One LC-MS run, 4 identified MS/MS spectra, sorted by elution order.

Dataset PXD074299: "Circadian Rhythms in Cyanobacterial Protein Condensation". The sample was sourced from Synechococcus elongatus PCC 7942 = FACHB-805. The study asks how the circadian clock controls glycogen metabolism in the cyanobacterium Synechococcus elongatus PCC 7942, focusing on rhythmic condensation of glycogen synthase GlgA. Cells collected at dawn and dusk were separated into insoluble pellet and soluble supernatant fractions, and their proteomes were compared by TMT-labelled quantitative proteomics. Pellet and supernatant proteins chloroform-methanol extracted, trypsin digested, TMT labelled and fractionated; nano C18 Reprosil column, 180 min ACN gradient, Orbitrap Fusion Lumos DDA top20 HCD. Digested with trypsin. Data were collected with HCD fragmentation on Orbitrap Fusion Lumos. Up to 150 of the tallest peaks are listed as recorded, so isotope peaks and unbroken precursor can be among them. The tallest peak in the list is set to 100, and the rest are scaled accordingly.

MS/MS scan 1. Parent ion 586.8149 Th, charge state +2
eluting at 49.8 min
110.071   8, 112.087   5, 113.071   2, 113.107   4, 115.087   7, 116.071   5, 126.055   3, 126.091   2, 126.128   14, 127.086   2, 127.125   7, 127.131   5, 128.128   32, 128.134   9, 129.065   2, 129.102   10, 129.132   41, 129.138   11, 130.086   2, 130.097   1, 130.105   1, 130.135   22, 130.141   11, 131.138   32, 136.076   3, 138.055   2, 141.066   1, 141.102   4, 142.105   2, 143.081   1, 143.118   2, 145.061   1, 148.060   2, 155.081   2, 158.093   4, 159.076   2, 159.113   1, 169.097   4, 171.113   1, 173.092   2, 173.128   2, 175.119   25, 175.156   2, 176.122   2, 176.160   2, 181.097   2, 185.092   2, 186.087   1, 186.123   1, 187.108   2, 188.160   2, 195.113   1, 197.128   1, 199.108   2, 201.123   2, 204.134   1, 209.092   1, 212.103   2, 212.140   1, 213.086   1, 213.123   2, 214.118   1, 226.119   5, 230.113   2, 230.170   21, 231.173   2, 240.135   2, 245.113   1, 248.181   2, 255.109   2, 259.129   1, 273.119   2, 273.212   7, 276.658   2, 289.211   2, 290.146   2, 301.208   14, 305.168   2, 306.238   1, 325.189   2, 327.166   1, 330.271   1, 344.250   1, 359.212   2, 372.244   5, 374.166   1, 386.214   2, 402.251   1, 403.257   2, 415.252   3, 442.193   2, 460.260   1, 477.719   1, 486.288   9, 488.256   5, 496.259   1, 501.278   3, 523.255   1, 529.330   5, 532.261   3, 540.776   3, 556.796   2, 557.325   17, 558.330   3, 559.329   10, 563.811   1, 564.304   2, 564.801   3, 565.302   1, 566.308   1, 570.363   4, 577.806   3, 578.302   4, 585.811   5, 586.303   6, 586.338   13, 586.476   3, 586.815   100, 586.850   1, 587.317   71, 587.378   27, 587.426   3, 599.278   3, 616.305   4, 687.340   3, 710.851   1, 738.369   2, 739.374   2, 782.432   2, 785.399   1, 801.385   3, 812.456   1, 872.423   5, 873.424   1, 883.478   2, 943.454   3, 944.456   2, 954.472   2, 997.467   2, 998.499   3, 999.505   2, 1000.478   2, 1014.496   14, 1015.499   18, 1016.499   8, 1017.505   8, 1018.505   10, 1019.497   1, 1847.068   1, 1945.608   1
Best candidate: (tmt)-AANAPQTDR, probability 0.99
PTMs: a TMT 6/10/11-plex tag on the N-terminus
Matched intensity: 60%
Peak labels: 175.119 y1, 290.146 y2, 616.305 y5, 687.340 y6, 801.385 y7, 872.423 y8, 301.208 b1, 372.244 b2, 486.288 b3, 557.325 b4, 782.432 b6, 883.478 b7, 158.093 y1-NH3, 273.119 y2-NH3, 374.166 y3-NH3, 599.278 y5-NH3, 273.212 a1, 344.250 a2, 529.330 a4, 577.806 prec-H2O++, 578.302 prec-NH3++, 586.815 prec++, 327.166 internal PQT, 442.193 internal PQTD, 112.087 Imm-R-NH3, 230.170 intact tag, 126.128 tag reporter, 127.125 tag reporter, 127.131 tag reporter, 128.128 tag reporter, 128.134 tag reporter, 129.132 tag reporter, 129.138 tag reporter, 130.135 tag reporter, 130.141 tag reporter, 131.138 tag reporter, 176.122 y1 13C, 231.173 intact tag 13C, 558.330 b4 13C, 587.317 prec++ 13C, 873.424 y8 13C

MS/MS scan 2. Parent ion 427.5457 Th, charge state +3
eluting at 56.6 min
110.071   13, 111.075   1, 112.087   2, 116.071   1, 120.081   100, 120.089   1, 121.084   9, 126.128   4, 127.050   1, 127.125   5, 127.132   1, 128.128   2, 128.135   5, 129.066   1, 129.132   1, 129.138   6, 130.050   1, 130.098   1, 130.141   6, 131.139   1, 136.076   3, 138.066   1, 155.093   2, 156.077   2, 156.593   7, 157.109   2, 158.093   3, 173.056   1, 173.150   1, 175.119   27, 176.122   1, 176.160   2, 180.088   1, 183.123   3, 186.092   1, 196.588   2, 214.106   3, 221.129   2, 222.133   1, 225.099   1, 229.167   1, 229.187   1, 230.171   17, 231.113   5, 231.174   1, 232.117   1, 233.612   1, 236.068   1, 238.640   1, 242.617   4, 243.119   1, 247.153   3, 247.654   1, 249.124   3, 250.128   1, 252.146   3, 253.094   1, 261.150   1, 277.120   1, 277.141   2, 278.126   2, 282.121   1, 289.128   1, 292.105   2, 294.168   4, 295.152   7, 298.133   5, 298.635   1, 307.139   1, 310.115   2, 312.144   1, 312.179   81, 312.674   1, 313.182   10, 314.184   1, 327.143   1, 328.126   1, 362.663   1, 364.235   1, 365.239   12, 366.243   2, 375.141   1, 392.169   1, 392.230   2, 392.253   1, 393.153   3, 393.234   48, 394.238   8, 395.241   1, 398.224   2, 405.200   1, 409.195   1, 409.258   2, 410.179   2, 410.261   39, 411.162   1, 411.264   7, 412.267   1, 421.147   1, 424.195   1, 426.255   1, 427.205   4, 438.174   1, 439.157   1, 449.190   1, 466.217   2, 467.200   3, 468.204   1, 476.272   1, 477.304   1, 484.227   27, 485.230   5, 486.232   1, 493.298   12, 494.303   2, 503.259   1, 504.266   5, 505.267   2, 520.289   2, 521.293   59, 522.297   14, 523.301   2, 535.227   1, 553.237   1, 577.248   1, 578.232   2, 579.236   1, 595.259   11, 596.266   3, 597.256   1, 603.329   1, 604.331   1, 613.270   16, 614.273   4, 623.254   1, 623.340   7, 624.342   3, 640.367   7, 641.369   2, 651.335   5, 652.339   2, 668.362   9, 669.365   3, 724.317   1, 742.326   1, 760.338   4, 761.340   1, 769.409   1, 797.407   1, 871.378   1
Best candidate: (tmt)-YQFEGDHR, probability 0.99
PTMs: a TMT 6/10/11-plex tag on the N-terminus
Matched intensity: 81%
Species: Synechococcus elongatus
Peak labels: 175.119 y1, 312.179 y2, 156.593 y2++, 214.106 y3++, 484.227 y4, 242.617 y4++, 613.270 y5, 307.139 y5++, 760.338 y6, 393.234 b1, 521.293 b2, 668.362 b3, 797.407 b4, 157.109 y1-H2O, 158.093 y1-NH3, 294.168 y2-H2O, 295.152 y2-NH3, 409.195 y3-H2O, 410.179 y3-NH3, 466.217 y4-H2O, 467.200 y4-NH3, 233.612 y4-H2O++, 595.259 y5-H2O, 298.133 y5-H2O++, 742.326 y6-H2O, 871.378 y7-NH3, 504.266 b2-NH3, 651.335 b3-NH3, 365.239 a1, 493.298 a2, 640.367 a3, 769.409 a4, 173.056 internal GD, 225.099 internal DH-CO, 249.124 internal FE-CO, 253.094 internal DH, 277.120 internal FE, 310.115 internal GDH, 439.157 internal EGDH, 110.071 Imm-H, 112.087 Imm-R-NH3, 120.081 Imm-F, 136.076 Imm-Y, 230.171 intact tag, 126.128 tag reporter, 127.125 tag reporter, 127.132 tag reporter, 128.128 tag reporter, 128.135 tag reporter, 129.132 tag reporter, 129.138 tag reporter, 130.141 tag reporter, 131.139 tag reporter, 111.075 Imm-H 13C, 121.084 Imm-F 13C, 176.122 y1 13C, 231.174 intact tag 13C, 243.119 y4++ 13C, 250.128 internal FE-CO 13C, 298.635 y5-H2O++ 13C, 313.182 y2 13C, 314.184 y2 13C2, 366.243 a1 13C, 394.238 b1 13C, 395.241 b1 13C2, 468.204 y4-NH3 13C, 485.230 y4 13C, 486.232 y4 13C2, 494.303 a2 13C, 505.267 b2-NH3 13C, 522.297 b2 13C, 523.301 b2 13C2, 596.266 y5-H2O 13C, 614.273 y5 13C, 641.369 a3 13C, 652.339 b3-NH3 13C, 669.365 b3 13C, 761.340 y6 13C

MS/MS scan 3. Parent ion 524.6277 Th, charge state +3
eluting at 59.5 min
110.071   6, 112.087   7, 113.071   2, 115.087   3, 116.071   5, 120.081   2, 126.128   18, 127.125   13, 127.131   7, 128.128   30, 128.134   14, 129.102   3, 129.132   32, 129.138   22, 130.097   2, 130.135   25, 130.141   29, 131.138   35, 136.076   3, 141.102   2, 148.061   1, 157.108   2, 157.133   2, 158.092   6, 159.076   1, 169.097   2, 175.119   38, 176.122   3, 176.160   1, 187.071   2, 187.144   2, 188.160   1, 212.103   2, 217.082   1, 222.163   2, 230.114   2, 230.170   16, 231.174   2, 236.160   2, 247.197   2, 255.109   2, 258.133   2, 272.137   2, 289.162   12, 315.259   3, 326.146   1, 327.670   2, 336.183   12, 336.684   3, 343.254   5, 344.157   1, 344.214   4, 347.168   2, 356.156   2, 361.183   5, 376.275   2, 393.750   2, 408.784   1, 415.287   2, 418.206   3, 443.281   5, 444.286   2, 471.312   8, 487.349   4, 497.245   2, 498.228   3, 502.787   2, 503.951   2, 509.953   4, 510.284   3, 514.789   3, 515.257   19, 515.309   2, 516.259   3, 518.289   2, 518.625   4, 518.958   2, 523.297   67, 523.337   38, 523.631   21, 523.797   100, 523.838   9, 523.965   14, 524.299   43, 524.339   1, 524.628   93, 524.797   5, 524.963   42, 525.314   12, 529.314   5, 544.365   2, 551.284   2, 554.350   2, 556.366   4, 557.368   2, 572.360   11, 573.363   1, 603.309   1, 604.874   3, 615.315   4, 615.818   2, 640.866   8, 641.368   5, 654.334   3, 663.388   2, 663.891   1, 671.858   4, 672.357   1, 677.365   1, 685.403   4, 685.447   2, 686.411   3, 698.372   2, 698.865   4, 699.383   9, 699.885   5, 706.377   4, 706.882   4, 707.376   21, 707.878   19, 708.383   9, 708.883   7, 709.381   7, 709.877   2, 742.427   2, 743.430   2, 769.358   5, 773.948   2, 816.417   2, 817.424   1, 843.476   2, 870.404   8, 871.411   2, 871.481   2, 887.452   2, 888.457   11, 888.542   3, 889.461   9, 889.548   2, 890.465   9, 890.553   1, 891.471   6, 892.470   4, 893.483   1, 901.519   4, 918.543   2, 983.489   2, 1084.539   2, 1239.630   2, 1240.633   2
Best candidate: (tmt)-LQTITDRPAGDR, probability 0.99
PTMs: a TMT 6/10/11-plex tag on the N-terminus
Matched intensity: 49%
Peak labels: 175.119 y1, 347.168 y3, 418.206 y4, 515.257 y5, 258.133 y5++, 336.183 y6++, 551.284 y10++, 615.315 y11++, 343.254 b1, 471.312 b2, 572.360 b3, 685.447 b4, 901.519 b6, 529.314 b7++, 699.383 b11++, 157.108 y1-H2O, 158.092 y1-NH3, 272.137 y2-H2O, 497.245 y5-H2O, 498.228 y5-NH3, 654.334 y6-NH3, 327.670 y6-NH3++, 769.358 y7-NH3, 870.404 y8-NH3, 983.489 y9-NH3, 1084.539 y10-NH3, 554.350 b3-H2O, 315.259 a1, 544.365 a3, 518.625 prec-H2O+++, 524.628 prec+++, 141.102 internal PA-CO, 169.097 internal PA, 212.103 internal QT-H2O, 217.082 internal TD, 230.114 internal QT, 112.087 Imm-R-NH3, 230.170 intact tag, 126.128 tag reporter, 127.125 tag reporter, 127.131 tag reporter, 128.128 tag reporter, 128.134 tag reporter, 129.132 tag reporter, 129.138 tag reporter, 130.135 tag reporter, 130.141 tag reporter, 131.138 tag reporter, 176.122 y1 13C, 231.174 intact tag 13C, 336.684 y6++ 13C, 516.259 y5 13C, 518.958 prec-H2O+++ 13C, 524.963 prec+++ 13C, 573.363 b3 13C, 615.818 y11++ 13C, 699.885 b11++ 13C, 871.411 y8-NH3 13C

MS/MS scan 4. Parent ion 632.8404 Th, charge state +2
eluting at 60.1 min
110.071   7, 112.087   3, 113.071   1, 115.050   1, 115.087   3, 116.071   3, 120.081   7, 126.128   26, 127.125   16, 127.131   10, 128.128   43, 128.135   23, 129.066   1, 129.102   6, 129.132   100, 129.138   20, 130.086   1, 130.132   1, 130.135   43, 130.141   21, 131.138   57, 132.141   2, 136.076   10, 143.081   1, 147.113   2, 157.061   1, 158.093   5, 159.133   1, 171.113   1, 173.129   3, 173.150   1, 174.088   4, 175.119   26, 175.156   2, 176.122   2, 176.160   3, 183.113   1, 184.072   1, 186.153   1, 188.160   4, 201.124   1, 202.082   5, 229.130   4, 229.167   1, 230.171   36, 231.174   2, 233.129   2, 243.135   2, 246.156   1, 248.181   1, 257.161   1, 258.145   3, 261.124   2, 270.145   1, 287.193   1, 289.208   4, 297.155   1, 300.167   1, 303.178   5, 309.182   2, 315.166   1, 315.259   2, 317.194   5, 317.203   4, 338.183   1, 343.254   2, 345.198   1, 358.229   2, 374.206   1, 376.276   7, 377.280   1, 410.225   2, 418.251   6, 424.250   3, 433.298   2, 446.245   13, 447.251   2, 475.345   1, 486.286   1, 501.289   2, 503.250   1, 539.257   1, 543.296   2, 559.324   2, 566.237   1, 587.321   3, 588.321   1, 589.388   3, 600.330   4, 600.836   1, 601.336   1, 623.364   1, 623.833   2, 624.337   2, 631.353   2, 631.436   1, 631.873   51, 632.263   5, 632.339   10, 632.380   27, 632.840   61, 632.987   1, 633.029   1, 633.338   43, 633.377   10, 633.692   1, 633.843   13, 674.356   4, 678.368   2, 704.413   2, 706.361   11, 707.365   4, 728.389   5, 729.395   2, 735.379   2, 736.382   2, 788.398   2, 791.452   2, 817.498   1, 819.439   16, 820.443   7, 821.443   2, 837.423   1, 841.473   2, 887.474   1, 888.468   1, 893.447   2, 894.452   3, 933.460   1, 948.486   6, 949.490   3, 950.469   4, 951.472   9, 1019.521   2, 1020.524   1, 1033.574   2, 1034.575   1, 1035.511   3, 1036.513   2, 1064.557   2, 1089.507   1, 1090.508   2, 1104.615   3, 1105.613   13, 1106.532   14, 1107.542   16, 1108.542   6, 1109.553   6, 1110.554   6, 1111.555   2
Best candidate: (tmt)-SEPYIEAAR, probability 0.99
PTMs: a TMT 6/10/11-plex tag on the N-terminus
Matched intensity: 65%
Species: Synechococcus elongatus
Peak labels: 175.119 y1, 246.156 y2, 317.194 y3, 559.324 y5, 410.225 y7++, 317.203 b1, 446.245 b2, 543.296 b3, 706.361 b4, 819.439 b5, 948.486 b6, 1019.521 b7, 158.093 y1-NH3, 229.130 y2-NH3, 300.167 y3-NH3, 289.208 a1, 418.251 a2, 678.368 a4, 791.452 a5, 623.833 prec-H2O++, 632.840 prec++, 374.206 internal PYI, 503.250 internal EPYI, 112.087 Imm-R-NH3, 136.076 Imm-Y, 230.171 intact tag, 126.128 tag reporter, 127.125 tag reporter, 127.131 tag reporter, 128.128 tag reporter, 128.135 tag reporter, 129.132 tag reporter, 129.138 tag reporter, 130.132 tag reporter, 130.135 tag reporter, 130.141 tag reporter, 131.138 tag reporter, 132.141 tag reporter 13C, 176.122 y1 13C, 231.174 intact tag 13C, 447.251 b2 13C, 624.337 prec-H2O++ 13C, 633.338 prec++ 13C, 633.843 prec++ 13C2, 707.365 b4 13C, 820.443 b5 13C, 821.443 b5 13C2, 949.490 b6 13C, 1020.524 b7 13C